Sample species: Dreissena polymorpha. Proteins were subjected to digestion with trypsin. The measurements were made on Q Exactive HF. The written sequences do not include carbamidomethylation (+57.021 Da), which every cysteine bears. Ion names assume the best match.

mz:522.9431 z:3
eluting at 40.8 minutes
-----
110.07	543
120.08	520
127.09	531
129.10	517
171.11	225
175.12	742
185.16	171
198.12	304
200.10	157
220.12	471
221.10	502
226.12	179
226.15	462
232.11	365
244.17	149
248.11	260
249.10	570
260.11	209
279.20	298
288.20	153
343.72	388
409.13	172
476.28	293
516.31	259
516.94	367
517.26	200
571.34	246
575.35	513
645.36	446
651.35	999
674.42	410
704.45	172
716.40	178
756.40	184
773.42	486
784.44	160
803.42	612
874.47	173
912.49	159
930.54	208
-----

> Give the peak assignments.
175.12: y1
288.20: y2
279.20: y4++
343.72: y5++
571.34: y9++
651.35: y10++
784.44: y6-NH3
912.49: y7-NH3
248.11: b2-H2O
249.10: b2-NH3
409.13: b3-NH3
516.94: precursor-H2O+++
110.07: imm H

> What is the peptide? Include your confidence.
QHCVIQDELRLR
Probability: 99%
Next best: nothing close

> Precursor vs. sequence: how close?
From the calculated m/z, 522.9438, an error of -1.4 ppm follows.

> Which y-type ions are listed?
y1, y2, y4, y5, y9 and y10.

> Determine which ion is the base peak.
That's y10++ at m/z 651.35, in other words the last 10 residues (CVIQDELRLR), charge 2+.